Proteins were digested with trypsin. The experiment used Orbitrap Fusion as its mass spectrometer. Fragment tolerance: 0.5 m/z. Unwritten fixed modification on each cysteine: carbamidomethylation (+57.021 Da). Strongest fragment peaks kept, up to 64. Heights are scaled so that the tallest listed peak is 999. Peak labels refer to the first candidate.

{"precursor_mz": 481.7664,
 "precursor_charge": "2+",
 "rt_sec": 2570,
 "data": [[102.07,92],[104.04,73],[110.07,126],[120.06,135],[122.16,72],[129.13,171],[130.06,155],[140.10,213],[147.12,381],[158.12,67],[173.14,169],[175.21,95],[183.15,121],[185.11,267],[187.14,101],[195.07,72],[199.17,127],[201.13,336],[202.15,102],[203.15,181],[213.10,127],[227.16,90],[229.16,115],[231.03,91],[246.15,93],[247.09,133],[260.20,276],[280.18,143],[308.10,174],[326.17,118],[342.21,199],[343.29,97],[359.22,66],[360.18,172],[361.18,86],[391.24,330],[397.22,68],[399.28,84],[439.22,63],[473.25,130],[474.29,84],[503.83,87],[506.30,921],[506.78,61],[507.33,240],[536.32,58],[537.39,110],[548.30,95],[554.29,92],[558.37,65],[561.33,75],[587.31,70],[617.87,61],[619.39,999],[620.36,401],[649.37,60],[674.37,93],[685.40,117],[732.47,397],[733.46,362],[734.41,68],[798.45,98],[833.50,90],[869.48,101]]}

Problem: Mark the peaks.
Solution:
m/z 147.12: y1
m/z 260.20: y2
m/z 391.24: y3
m/z 506.30: y4
m/z 619.39: y5
m/z 732.47: y6
m/z 833.50: y7
m/z 231.03: b2
m/z 129.13: y1-H2O
m/z 213.10: b2-H2O
m/z 326.17: b3-H2O
m/z 439.22: b4-H2O
m/z 554.29: b5-H2O
m/z 685.40: b6-H2O
m/z 798.45: b7-H2O
m/z 102.07: a1
m/z 203.15: a2
m/z 104.04: immonium M
m/z 620.36: y5 M+1

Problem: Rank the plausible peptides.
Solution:
  ETLLDMLK (confidence 99%)

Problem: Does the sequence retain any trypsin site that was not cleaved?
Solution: Missed sites: 0.

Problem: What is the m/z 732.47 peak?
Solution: You are looking at y6 at m/z 732.47, which corresponds to the last 6 residues (LLDMLK), charge 1+.